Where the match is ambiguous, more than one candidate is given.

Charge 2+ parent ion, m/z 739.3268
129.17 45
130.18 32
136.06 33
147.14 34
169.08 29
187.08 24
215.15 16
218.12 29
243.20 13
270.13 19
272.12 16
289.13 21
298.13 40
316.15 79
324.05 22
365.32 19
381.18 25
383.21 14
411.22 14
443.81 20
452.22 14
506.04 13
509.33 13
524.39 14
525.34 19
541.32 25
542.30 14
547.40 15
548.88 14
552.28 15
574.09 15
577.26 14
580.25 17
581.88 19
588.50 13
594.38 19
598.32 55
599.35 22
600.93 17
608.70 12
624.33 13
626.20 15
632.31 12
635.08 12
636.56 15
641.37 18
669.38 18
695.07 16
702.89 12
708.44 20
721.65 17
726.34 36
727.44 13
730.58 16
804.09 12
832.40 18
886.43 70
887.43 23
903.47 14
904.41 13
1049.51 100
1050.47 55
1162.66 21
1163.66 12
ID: EGEIYC(cam)KGC(cam)YAK
Assignment confidence: 0.99
Theoretical neutral mass: 1476.6377 Da; Precursor mass error: +0.9 ppm; Explained intensity: 59%; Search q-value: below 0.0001; Precursor neutral mass: 1476.639 Da
Fragment annotation: y1 +K (147.14), y2 +A (218.12), y3 +Y (381.18), y4 +C(cam) (541.32), y5 +G (598.32), y6 +K (726.34), y7 +C(cam) (886.43), y7(2+) (443.81), y8 +Y (1049.51), y8(2+) (525.34), y9 +I (1162.66), y9(2+) (581.88), b2 +EG (187.08), b3 +E (316.15), y1-H2O (129.17), y5-H2O (580.25), b2-H2O (169.08), b3-H2O (298.13), b4-H2O (411.22), p-H2O(2+) (730.58), immonium Y (136.06), y5 isotope (599.35), y6 isotope (727.44), y7 isotope (887.43), y8 isotope (1050.47), y9 isotope (1163.66)

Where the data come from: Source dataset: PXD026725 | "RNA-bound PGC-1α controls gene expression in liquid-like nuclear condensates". The sample analysed here came from Mus musculus. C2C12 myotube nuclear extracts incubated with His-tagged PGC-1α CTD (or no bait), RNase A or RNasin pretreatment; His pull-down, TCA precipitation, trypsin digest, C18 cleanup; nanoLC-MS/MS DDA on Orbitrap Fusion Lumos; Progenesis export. The digestion used trypsin. Fragment m/z values are accurate only to about 0.5.